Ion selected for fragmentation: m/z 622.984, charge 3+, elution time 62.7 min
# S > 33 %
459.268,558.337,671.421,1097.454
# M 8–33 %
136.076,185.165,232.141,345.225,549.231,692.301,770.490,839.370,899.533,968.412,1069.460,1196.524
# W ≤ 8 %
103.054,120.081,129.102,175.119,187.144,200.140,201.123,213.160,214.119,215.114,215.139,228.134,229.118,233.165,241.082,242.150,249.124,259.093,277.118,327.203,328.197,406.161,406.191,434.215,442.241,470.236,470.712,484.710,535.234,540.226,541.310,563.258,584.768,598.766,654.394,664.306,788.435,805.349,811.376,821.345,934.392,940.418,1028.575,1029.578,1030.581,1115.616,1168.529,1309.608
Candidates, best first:
1) YNREEFEEVIVNIGR (secure)
Chemical formula: C82H127N23O27 | Calculated monoisotopic mass: 1865.9272 Da | Bonds covered: 12 of 14 | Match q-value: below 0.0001 | Protein match: Small ribosomal subunit protein uS5 (rpsE, A0AA86DZ31) | Protein positions: 4-18 | Protein's organism: Sulfurospirillum multivorans | Observed mass: 1865.930 Da | Order not fixed by the main ion series: Y1-R3
Interpreted peaks:
mz,ion
120.081,imm F
136.076,imm Y
175.119,y(1)
185.165,int VI-CO
200.140,int NI-CO
201.123,int EV-CO
213.160,int VI
214.119,int VN
215.114,y(2)-NH3
228.134,int NI
229.118,int EV
232.141,y(2)
241.082,int EE-H2O
249.124,int EF-CO
259.093,int EE
277.118,int EF
327.203,int IVN
328.197,y(3)-NH3
345.225,y(3)
406.161,int EEF
434.215,b(3)
442.241,y(4)-NH3
459.268,y(4)
484.710,b(7)++
540.226,b(8)-H2O++
541.310,y(5)-NH3
549.231,b(8)++
558.337,y(5)
563.258,b(4)
598.766,b(9)++
654.394,y(6)-NH3
664.306,a(5)
671.421,y(6)
692.301,b(5)
770.490,y(7)
811.376,a(6)
839.370,b(6)
899.533,y(8)
940.418,a(7)
968.412,b(7)
1028.575,y(9)
1069.460,a(8)
1097.454,b(8)
1168.529,a(9)
1196.524,b(9)
1309.608,b(10)

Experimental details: The study's record names Sulfurospirillum multivorans and Sulfurospirillum cavolei NBRC 109482. Sample conditions: material: cells; extract: crude extract, short SDS gel cleanup. Enzyme: trypsin. Acquisition details: instrument Orbitrap Fusion, fragmentation HCD.